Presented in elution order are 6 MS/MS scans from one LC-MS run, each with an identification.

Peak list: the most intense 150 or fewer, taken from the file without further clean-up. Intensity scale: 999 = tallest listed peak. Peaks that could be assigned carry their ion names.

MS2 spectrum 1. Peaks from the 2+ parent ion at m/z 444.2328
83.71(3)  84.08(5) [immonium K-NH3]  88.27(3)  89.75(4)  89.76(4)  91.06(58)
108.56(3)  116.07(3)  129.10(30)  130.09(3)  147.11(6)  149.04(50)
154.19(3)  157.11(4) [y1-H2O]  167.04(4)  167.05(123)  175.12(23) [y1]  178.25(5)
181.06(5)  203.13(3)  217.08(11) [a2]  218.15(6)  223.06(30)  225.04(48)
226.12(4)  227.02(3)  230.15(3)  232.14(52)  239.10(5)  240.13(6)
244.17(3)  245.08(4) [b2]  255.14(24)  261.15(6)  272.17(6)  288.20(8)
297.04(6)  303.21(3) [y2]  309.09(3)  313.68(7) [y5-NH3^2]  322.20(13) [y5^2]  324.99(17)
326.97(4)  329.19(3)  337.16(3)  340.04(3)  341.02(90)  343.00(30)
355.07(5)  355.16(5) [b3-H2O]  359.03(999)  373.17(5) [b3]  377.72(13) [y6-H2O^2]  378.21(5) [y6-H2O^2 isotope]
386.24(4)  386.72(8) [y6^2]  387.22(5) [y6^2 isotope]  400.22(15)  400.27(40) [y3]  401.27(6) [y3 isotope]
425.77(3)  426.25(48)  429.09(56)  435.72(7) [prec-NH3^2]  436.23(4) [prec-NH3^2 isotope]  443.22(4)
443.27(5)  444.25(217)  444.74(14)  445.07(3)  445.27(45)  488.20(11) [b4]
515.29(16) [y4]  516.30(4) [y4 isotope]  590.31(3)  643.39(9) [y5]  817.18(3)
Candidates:
- DEKDPKR: 90%

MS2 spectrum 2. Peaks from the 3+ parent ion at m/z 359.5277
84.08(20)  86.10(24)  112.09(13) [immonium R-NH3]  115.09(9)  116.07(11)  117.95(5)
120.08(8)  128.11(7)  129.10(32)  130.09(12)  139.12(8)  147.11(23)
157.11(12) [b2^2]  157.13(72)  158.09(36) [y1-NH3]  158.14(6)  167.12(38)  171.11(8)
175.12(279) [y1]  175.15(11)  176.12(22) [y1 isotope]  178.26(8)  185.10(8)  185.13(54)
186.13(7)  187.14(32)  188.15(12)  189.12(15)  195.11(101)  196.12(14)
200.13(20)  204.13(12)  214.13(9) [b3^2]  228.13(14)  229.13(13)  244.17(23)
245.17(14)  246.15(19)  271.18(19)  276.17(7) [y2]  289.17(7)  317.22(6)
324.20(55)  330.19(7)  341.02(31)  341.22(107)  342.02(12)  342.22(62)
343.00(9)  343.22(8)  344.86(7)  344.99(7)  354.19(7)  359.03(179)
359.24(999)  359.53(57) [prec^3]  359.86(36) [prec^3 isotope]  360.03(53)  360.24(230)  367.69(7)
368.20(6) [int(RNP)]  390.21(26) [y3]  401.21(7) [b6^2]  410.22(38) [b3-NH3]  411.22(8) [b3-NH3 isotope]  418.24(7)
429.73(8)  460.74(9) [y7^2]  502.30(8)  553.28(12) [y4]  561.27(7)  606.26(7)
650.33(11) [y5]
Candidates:
- RRNPYNTR: 99%

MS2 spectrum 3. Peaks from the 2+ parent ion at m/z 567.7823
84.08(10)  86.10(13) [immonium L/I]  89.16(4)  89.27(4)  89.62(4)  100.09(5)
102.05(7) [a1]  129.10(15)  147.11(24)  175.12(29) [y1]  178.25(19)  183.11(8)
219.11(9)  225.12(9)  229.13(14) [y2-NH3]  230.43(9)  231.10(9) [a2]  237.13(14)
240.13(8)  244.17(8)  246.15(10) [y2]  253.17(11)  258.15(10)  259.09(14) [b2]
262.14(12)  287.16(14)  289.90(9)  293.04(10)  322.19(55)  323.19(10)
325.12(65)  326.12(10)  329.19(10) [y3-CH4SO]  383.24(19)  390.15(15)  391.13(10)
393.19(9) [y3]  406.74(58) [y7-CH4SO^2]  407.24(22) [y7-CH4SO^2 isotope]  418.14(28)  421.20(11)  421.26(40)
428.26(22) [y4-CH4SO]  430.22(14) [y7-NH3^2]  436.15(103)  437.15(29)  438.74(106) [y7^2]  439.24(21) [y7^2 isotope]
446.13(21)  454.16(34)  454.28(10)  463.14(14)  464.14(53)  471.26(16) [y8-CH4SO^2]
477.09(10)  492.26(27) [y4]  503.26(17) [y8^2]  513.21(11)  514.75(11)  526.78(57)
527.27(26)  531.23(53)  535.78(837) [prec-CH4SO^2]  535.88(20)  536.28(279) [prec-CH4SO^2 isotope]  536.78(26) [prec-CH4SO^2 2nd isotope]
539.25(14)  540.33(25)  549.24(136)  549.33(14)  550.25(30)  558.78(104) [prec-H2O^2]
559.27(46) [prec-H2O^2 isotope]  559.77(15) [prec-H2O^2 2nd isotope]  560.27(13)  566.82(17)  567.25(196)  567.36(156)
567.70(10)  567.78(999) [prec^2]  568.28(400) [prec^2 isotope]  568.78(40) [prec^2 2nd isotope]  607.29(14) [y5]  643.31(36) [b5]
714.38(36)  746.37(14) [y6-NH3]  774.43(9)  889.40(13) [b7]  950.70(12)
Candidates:
- EELRDVM(ox)AR: 99%

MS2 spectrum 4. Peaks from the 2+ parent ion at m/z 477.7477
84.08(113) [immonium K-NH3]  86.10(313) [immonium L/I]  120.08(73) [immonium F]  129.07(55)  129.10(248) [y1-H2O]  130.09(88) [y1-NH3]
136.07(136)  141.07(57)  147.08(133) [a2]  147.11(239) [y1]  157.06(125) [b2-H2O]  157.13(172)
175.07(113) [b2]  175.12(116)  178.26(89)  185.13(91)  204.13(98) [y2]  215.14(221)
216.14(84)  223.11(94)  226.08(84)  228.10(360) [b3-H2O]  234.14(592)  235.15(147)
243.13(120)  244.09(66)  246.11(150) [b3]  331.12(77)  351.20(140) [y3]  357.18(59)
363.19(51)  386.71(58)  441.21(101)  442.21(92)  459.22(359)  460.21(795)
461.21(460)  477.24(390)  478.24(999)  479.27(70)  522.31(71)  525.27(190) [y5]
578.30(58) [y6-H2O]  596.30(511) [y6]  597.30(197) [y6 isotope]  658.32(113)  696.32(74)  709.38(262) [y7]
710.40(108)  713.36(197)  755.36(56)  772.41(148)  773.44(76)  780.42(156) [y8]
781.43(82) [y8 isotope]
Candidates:
- SSAIASSFGK: 99%

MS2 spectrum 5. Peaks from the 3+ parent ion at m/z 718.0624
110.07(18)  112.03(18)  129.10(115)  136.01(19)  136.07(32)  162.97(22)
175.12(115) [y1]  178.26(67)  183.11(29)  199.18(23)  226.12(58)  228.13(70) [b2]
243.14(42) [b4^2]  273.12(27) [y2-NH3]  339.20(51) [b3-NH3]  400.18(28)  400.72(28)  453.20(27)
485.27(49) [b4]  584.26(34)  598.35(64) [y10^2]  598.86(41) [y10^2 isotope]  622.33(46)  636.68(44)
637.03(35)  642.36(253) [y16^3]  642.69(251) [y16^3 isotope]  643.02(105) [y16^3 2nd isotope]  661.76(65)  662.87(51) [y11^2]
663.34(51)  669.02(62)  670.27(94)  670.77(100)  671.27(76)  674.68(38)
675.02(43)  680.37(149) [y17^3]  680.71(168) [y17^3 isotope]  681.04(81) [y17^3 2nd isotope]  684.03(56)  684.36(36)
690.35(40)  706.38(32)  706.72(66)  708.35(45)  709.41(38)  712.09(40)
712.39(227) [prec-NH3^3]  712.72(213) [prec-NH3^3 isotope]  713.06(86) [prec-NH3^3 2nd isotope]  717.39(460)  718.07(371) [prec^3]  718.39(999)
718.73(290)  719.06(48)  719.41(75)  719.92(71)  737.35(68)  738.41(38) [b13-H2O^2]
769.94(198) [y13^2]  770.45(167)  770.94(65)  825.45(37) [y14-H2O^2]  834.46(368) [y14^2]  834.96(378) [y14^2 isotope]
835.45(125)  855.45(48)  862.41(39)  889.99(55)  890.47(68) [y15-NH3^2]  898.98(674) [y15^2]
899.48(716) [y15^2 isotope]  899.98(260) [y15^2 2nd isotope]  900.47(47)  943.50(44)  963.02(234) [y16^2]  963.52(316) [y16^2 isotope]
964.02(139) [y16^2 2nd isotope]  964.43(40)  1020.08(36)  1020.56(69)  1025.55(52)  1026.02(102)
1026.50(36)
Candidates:
- LNKEETIELARPVLQQDR: 90%

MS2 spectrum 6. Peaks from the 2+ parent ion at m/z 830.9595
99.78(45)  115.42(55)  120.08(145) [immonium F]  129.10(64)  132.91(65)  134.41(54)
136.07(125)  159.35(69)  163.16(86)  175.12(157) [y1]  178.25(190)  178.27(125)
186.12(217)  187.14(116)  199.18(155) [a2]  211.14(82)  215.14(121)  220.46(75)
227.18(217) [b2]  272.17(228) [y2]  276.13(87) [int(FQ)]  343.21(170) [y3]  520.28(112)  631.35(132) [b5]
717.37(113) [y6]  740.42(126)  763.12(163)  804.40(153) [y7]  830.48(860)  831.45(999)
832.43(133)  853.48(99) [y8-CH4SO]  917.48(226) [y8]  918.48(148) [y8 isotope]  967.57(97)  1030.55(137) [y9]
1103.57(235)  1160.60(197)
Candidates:
- LLFQELLSM(ox)NIAPR: 99%

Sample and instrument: Proteolysis was carried out with trypsin. Acquired with HCD fragmentation.